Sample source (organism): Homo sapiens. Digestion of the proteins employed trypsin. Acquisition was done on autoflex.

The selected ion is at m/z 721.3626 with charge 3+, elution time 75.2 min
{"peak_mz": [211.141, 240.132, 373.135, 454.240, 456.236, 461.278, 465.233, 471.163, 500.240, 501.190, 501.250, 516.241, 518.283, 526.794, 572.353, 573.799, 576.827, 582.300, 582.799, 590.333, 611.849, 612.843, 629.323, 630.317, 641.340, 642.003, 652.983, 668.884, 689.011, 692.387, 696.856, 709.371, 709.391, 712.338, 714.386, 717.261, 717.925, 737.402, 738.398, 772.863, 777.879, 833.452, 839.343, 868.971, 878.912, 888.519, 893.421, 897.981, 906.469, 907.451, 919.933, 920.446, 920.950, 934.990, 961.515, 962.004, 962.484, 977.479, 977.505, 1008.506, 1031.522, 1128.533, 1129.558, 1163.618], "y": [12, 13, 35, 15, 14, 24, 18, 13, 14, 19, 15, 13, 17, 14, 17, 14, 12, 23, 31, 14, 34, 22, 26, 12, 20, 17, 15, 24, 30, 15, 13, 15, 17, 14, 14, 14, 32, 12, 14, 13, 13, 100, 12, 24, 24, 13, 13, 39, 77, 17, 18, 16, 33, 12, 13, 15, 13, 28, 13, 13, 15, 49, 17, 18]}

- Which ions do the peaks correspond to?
  y7 at 906.469, y9 at 1163.618, y9++ at 582.300, y14++ at 919.933, b2 at 211.141, b4 at 461.278, b5 at 590.333, b6 at 737.402, b8++ at 500.240, b9 at 1128.533, b16++ at 1008.506, y9-NH3++ at 573.799, y12-H2O++ at 777.879, internal-TWDI at 516.241, y9++ 13C at 582.799

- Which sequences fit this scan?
  PLLHEFFDEKPTWDIFK
Estimated probability: 0.99

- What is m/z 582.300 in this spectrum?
  The identity of the m/z 582.300 peak is y9++: the last 9 residues (EKPTWDIFK), charge 2+.

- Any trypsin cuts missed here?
  It has none.

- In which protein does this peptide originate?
  Sucrase-isomaltase, intestinal (SI, P14410), residues 1610 to 1626.

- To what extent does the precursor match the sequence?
  Using the theoretical m/z of 721.3701, one obtains an error of -10.4 ppm.